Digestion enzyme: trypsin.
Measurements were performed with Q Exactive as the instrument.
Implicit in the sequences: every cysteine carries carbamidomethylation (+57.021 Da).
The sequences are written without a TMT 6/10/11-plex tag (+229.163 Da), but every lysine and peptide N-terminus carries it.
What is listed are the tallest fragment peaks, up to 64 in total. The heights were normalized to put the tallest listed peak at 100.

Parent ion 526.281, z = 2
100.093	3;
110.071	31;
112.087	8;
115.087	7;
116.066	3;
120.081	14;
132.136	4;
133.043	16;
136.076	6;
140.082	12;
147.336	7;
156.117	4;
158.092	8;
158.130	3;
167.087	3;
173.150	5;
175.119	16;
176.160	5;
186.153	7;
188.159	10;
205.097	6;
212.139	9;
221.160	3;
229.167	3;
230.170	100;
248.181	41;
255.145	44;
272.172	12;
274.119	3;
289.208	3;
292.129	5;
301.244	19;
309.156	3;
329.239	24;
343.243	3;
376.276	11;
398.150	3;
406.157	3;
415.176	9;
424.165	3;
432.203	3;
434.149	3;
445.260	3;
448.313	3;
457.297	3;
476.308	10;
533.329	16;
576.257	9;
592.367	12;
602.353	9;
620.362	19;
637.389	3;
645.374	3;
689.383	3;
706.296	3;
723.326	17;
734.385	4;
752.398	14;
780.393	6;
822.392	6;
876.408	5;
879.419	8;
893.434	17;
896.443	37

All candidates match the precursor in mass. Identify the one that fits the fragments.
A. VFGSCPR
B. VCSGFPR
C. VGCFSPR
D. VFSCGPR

A, peptide VFGSCPR.

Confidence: 99%
Peaks accounted for: 175.119 y1; 272.172 y2; 432.203 y3; 576.257 y5; 723.326 y6; 329.239 b1; 476.308 b2; 533.329 b3; 620.362 b4; 780.393 b5; 158.092 y1-NH3; 255.145 y2-NH3; 415.176 y3-NH3; 706.296 y6-NH3; 602.353 b4-H2O; 301.244 a1; 448.313 a2; 592.367 a4; 752.398 a5; 274.119 internal-FGS-H2O; 292.129 internal-FGS; 112.087 imm. R-NH3; 120.081 imm. F; 133.043 imm. C(cam); 230.170 intact tag